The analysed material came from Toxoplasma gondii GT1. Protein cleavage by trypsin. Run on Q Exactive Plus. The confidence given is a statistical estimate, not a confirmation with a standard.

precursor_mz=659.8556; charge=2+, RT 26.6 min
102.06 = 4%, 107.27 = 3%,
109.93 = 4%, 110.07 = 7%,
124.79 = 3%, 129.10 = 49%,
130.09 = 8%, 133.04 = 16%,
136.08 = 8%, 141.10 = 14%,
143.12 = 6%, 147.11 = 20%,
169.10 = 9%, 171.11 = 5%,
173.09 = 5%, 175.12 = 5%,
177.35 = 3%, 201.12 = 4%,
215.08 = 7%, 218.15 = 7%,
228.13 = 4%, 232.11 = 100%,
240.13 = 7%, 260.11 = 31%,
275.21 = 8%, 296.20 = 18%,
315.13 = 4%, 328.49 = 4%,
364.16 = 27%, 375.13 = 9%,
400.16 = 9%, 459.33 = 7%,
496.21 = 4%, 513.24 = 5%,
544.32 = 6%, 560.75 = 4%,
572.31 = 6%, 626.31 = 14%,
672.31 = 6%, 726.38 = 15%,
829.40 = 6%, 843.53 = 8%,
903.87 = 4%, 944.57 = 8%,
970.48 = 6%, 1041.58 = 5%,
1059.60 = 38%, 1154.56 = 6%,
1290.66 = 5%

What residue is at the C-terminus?
K, lysine.

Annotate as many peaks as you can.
[(147.11, "y1 +K"), (275.21, "y2 +K"), (459.33, "y4 +AI"), (843.53, "y8"), (944.57, "y9 +T"), (1059.60, "y10 +D"), (260.11, "b2 +C(cam)V"), (375.13, "b3 +D"), (129.10, "y1-H2O"), (130.09, "y1-NH3"), (1041.58, "y10-H2O"), (133.04, "a1"), (232.11, "a2"), (143.12, "internal VA-CO"), (171.11, "internal VA"), (102.06, "imm E")]

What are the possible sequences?
C(cam)VDTGEVVAIKK [0.99]

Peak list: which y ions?
y1, y2, y4, y8, y9 and y10.

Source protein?
Putative cell-cycle-associated protein kinase GSK (TGGT1_265330, A0A125YY75), residues 66 to 77.

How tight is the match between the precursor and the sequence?
Expected m/z 659.8554; deviation +0.3 ppm.

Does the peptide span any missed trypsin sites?
Missed cleavage count: 1; located after K11.